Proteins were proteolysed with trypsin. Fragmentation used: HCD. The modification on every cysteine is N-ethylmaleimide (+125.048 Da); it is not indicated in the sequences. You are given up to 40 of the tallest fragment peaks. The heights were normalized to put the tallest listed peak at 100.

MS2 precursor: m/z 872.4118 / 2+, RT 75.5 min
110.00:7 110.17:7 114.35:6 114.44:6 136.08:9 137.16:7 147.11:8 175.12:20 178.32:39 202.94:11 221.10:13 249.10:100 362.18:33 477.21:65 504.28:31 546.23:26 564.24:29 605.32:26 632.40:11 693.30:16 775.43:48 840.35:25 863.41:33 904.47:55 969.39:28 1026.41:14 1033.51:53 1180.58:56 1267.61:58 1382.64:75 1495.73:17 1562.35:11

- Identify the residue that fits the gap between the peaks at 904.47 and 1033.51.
  Delta = 129.04; match: glutamate (E) (residue mass 129.04).

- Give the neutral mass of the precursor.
  Using (m/z − 1.00728) × 2, the mass is 1742.809 Da.

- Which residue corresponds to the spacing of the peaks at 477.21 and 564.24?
  The observed gap, 87.03, agrees with the residue mass of serine (S), 87.03.

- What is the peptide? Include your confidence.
  [Gln->pyro-Glu]-QHLDSFEEGLTSLER [99%]

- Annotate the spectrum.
  175.12 → y1
504.28 → y4
605.32 → y5
775.43 → y7
904.47 → y8
1033.51 → y9
1180.58 → y10
1267.61 → y11
1382.64 → y12
1495.73 → y13
249.10 → b2
362.18 → b3
477.21 → b4
564.24 → b5
840.35 → b7
969.39 → b8
1026.41 → b9
546.23 → b5-H2O
693.30 → b6-H2O
221.10 → a2
863.41 → prec-H2O++

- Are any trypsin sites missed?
  Zero missed sites.

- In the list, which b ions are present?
  b2, b3, b4, b5, b7, b8 and b9.